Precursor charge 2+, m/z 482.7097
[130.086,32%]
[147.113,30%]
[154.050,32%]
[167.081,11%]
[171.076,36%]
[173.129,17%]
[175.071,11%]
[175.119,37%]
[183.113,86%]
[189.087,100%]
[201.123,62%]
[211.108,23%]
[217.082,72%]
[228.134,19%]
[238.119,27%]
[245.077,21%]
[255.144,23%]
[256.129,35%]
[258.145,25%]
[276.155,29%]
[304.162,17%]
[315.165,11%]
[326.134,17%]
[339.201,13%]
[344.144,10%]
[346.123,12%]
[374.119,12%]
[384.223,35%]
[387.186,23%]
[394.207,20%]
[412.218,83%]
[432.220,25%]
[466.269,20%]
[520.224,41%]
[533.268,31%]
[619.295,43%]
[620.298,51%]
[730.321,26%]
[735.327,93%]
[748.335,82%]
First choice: SEEVDEEK, probability 99%
Chemical formula: C38H61N9O20; Calculated monoisotopic mass: 963.4033 Da; Precursor error: +1.6 ppm; Cleavages seen: 5 of 7; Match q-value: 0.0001; From protein: Tyrosine-protein kinase BAZ1B (Baz1b, Q9Z277); Protein positions: 1130-1137; Protein's organism: Mus musculus; Residues the ladder does not order: S1-E2, D5-E6
Peaks accounted for:
147.113  y1
276.155  y2
520.224  y4
619.295  y5
748.335  y6
217.082  b2
346.123  b3
130.086  y1-NH3
258.145  y2-H2O
387.186  y3-H2O
730.321  y6-H2O
189.087  a2
326.134  int EVD-H2O
344.144  int EVD
374.119  int DEE

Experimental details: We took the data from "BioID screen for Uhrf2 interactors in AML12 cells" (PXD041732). The specimen is from Mus musculus. Recorded for this sample: strain: AML12; material: hepatocyte cell line cells; genotype: doxycycline-inducible Uhrf2-BioID; treatment: doxycycline + MG-132; dose: doxycycline 10 ug/ml, MG-132 5 uM; medium: DMEM, 10% FBS, 1% penicillin/streptomycin, 50 uM biotin; extract: streptavidin pull-down of biotinylated proteins. Enzyme: trypsin. Data acquired on Q Exactive HF.